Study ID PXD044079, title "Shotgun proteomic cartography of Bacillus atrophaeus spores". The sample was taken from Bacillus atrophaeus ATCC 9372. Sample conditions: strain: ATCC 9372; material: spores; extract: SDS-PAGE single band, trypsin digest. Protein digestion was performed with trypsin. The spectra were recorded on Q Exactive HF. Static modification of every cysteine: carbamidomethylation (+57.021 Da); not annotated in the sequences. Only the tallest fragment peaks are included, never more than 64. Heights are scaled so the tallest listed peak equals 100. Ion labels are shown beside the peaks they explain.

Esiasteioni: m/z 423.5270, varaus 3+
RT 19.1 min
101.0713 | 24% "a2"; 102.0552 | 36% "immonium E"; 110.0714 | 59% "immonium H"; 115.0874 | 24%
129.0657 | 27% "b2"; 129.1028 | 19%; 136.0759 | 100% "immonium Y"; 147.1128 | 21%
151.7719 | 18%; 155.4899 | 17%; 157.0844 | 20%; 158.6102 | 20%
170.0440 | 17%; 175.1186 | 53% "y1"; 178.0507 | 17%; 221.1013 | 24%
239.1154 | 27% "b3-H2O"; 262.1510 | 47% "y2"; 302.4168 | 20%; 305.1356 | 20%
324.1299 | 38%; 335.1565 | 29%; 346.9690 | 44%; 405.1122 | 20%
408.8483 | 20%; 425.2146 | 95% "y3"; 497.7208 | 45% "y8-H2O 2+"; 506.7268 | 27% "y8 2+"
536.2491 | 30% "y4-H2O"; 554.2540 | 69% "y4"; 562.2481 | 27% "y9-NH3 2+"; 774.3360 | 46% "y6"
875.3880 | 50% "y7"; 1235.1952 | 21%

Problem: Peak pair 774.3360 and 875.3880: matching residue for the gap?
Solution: They sit 101.0520 apart, and that matches threonine (T) (residue mass 101.0477).

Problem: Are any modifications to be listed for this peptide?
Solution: No, none.

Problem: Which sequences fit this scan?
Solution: AGQHTGYEYSR
Confidence in the match: 99%
Runners-up: none in contention

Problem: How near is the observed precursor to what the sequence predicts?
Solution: Computed m/z 423.5267, giving +0.8 ppm error.

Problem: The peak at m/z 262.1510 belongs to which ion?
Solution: The ion y2 gives the peak at m/z 262.1510; it corresponds to the last 2 residues (SR), charge 1+.

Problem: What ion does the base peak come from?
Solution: You are looking at immonium Y at m/z 136.0759, which corresponds to the immonium ion of tyrosine.